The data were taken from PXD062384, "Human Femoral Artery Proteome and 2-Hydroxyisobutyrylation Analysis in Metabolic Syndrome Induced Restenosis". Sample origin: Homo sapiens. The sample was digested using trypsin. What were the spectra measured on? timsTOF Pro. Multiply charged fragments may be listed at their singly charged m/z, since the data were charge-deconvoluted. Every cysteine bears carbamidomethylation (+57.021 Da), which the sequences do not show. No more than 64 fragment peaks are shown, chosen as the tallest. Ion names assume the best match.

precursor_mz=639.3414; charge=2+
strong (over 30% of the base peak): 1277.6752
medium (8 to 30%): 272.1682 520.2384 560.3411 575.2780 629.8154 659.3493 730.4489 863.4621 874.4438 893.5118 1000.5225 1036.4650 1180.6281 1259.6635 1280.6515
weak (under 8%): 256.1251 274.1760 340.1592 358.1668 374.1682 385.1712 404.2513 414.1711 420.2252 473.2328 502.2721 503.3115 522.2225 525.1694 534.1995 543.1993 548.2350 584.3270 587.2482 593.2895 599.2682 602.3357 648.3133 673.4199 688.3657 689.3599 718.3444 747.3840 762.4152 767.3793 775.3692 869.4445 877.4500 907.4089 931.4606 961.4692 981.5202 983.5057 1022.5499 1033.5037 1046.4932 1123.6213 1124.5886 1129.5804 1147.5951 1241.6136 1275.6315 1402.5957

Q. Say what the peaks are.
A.
404.2513 → y4
503.3115 → y5
560.3411 → y6
673.4199 → y7
730.4489 → y8
893.5118 → y9
1022.5499 → y10
1123.6213 → y11
1180.6281 → y12
256.1251 → b3
385.1712 → b4
548.2350 → b5
718.3444 → b7
775.3692 → b8
874.4438 → b9
961.4692 → b10
587.2482 → b6-H2O
520.2384 → a5
1277.6752 → prec

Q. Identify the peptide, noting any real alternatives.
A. PGTEYGIGVSAVK, 0.99

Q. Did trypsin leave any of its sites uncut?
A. Zero.